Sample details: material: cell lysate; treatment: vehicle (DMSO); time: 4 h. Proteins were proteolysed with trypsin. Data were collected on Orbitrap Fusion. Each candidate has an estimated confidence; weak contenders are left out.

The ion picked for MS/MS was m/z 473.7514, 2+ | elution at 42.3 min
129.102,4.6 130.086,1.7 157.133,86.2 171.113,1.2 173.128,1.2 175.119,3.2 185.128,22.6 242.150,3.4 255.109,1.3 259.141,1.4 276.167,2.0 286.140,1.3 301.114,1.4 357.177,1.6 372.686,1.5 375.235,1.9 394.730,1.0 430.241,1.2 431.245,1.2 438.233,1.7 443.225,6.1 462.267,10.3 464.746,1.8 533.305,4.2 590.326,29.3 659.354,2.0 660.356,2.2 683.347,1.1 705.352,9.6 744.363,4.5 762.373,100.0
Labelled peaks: 157.133 -> a2, 171.113 -> internal-IG, 175.119 -> y1, 185.128 -> b2, 242.150 -> b3, 259.141 -> y2-NH3, 276.167 -> y2, 286.140 -> internal-IGD, 301.114 -> internal-GDGA, 357.177 -> b4, 372.686 -> y8-H2O++, 375.235 -> y3, 438.233 -> y9++, 462.267 -> y4, 464.746 -> p-H2O++, 533.305 -> y5, 590.326 -> y6, 705.352 -> y7, 744.363 -> y8-H2O, 762.373 -> y8
Candidates, best first: {"AIGDGASVTR": "very high, 99%"}
Molecular formula: C38H67N13O15
Error: +0.3 ppm
Cleavages seen: 9 of 9
Measured neutral mass: 945.488 Da